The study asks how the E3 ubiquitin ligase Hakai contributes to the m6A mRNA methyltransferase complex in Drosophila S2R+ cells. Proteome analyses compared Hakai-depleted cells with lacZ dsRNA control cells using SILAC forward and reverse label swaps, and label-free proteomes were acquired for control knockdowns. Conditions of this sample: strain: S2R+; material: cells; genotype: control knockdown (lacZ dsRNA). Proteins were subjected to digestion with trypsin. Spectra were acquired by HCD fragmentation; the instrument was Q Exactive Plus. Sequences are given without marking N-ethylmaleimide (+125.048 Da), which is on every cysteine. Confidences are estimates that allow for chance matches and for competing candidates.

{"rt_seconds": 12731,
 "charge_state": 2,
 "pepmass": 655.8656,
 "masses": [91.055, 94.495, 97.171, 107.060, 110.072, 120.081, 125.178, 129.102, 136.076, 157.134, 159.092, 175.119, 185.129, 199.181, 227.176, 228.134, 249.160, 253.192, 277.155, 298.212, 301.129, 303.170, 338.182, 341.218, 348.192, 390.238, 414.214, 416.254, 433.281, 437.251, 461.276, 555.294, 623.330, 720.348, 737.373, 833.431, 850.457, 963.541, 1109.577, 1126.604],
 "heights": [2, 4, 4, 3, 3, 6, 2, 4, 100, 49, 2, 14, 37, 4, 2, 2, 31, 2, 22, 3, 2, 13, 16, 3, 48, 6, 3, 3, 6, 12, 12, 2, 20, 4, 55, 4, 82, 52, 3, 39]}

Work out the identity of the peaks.
136.076 immonium Y, 850.457 y_6, 737.373 y_5, 963.541 y_7, 157.134 a_2, 348.192 b_3, 1126.604 y_8, 185.129 b_2, 249.160 internal LY-CO, 277.155 internal LY, 623.330 y_4, 338.182 y_2, 175.119 y_1, 437.251 y_3, 461.276 b_4, 433.281 a_4, 390.238 internal LYL, 720.348 y_5-NH3, 833.431 y_6-NH3, 199.181 internal LL-CO, 341.218 internal LLN, 414.214 internal LNW, 1109.577 y_8-NH3, 228.134 internal LN, 227.176 internal LL, 159.092 immonium W, 555.294 y_8-NH3++, 301.129 internal NW

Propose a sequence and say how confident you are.
ALYLLNWVYR
Assignment confidence: confident, 99%

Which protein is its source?
ER lumen protein-retaining receptor (KdelR, O76767), residues 160 to 169.

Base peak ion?
The signal at m/z 136.076 is annotated immonium Y: the immonium ion of tyrosine.